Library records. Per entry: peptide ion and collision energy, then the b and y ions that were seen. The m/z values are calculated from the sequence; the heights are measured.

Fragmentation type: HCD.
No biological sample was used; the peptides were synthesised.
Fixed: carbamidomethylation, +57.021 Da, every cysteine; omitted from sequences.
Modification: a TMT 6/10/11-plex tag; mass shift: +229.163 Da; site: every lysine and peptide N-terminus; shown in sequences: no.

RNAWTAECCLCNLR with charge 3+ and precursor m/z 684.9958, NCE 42
175.119	999	y1
193.639	170	b1^2+
250.661	280	b2^2+
286.179	200	b3^2+
288.203	160	y2
379.219	230	b4^2+
386.271	110	b1
402.246	210	y3
429.743	330	b5^2+
465.261	280	b6^2+
500.314	70	b2
529.783	390	b7^2+
562.277	400	y4
571.351	120	b3
609.798	160	b8^2+
675.361	270	y5
689.813	140	b9^2+
746.355	50	b10^2+
757.431	100	b4
835.391	250	y6
858.478	60	b5
929.515	40	b6
939.934	20	b13^2+
995.422	220	y7
1058.558	60	b7
1124.465	120	y8
1195.502	120	y9
1218.589	20	b8
1296.549	50	y10

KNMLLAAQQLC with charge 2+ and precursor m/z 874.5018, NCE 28
179.048	100	y1
292.133	120	y2
420.191	60	y3
529.843	70	b5^2+
548.250	30	y4
565.362	120	b6^2+
587.428	20	b1
600.881	140	b7^2+
619.287	20	y5
664.910	330	b8^2+
690.324	20	y6
701.471	10	b2
728.939	999	b9^2+
785.481	669	b10^2+
803.408	20	y7
832.512	20	b3
945.596	50	b4
1058.680	90	b5
1129.717	100	b6
1200.754	90	b7
1328.812	60	b8
1456.871	20	b9

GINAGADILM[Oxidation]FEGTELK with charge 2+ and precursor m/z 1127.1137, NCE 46
287.192	839	b1
376.276	340	y1
400.276	380	b2
489.360	170	y2
514.319	639	b3
585.356	220	b4
618.402	100	y3
642.377	270	b5
713.414	130	b6
719.450	30	y4
776.472	50	y5
828.441	999	b7
905.514	20	y6
941.525	110	b8
1052.583	20	y7
1054.609	40	b9

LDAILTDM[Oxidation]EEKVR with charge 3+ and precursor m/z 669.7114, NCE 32
175.119	439	y1
274.187	30	y2
316.226	272	y3^2+
343.254	212	b1
380.748	348	y4^2+
445.269	121	y5^2+
458.281	605	b2
518.787	999	y6^2+
529.318	272	b3
576.300	45	y7^2+
626.824	45	y8^2+
631.445	45	y3
642.402	802	b4
683.366	76	y9^2+
739.908	61	y10^2+
755.486	348	b5
760.488	45	y4
775.427	318	y11^2+
832.940	212	y12^2+
856.534	91	b6
867.473	121	b11^2+
917.008	197	b12^2+
971.561	818	b7
1036.566	15	y6
1151.593	30	y7
1247.639	15	b9
1252.641	30	y8
1365.724	30	y9
1376.682	15	b10

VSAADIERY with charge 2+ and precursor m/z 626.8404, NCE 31
182.081	30	y1
329.239	170	b1
338.182	150	y2
416.271	60	b2
467.225	20	y3
487.308	60	b3
536.303	270	b8^2+
558.345	90	b4
580.309	659	y4
673.372	999	b5
695.336	30	y5
766.373	40	y6
786.456	180	b6
837.410	50	y7
915.498	200	b7
924.442	300	y8

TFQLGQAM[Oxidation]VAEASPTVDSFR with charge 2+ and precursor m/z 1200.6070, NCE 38
175.119	310	y1
322.187	60	y2
331.218	450	b1
409.219	999	y3
478.286	350	b2
524.246	100	y4
606.345	809	b3
623.315	70	y5
719.429	300	b4
776.450	220	b5
821.415	250	y7
904.509	280	b6
908.447	90	y8
975.546	230	b7
979.484	180	y9
1108.527	80	y10
1122.582	40	b8
1179.564	100	y11
1278.632	70	y12

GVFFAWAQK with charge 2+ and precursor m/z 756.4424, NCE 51
287.192	999	b1
376.276	180	y1
386.260	859	b2
504.334	90	y2
533.328	669	b3
575.371	80	y3
680.397	360	b4
751.434	130	b5
761.451	20	y4

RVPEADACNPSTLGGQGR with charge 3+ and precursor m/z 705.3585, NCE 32
175.119	70	y1
193.639	20	b1^2+
232.140	10	y2
243.174	20	b2^2+
356.221	70	b4^2+
386.271	20	b1
391.740	30	b5^2+
417.220	50	y4
436.733	220	y9^2+
449.253	999	b6^2+
474.242	380	y5
484.772	110	b7^2+
485.340	30	b2
493.754	20	y10^2+
564.787	360	b8^2+
573.770	20	y11^2+
587.326	180	y6
621.809	889	b9^2+
670.335	80	b10^2+
688.374	280	y7
711.435	20	b4
713.851	140	b11^2+
764.375	100	b12^2+
775.406	230	y8
820.917	50	b13^2+
849.428	50	b14^2+
872.458	649	y9
897.499	100	b6
941.968	20	b16^2+
968.536	50	b7
970.478	30	b17^2+
986.501	110	y10
1128.567	30	b8
1146.532	40	y11
1217.569	110	y12
1242.610	90	b9

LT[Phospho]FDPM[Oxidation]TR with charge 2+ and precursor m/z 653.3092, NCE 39
175.119	350	y1
276.167	160	y2
343.254	400	b1
423.202	10	y3
520.255	999	y4
524.268	60	b2
671.337	20	b3
782.350	30	y6
786.364	230	b4

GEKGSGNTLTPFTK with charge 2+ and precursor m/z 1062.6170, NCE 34
287.192	20	b1
376.276	360	y1
416.234	70	b2
477.323	290	y2
544.809	20	b7^2+
595.333	70	b8^2+
624.392	30	y3
651.875	80	b9^2+
702.398	220	b10^2+
721.445	999	y4
773.492	130	b3
822.492	230	y5
824.459	50	b12^2+
830.514	60	b4
855.004	100	y12^2+
874.983	40	b13^2+
917.546	60	b5
919.525	40	y13^2+
935.576	60	y6
974.567	30	b6
1036.624	40	y7
1088.610	100	b7
1150.667	20	y8
1189.658	80	b8
1207.688	20	y9
1294.720	20	y10
1302.742	150	b9
1351.742	40	y11
1403.789	220	b10
1647.911	20	b12

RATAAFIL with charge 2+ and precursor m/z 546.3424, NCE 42
132.102	190	y1
245.186	170	y2
315.200	240	b4^2+
350.719	999	b5^2+
386.271	140	b1
424.253	689	b6^2+
457.308	30	b2
480.795	60	b7^2+
558.356	50	b3
629.393	270	b4
700.430	989	b5
847.499	539	b6
960.583	10	b7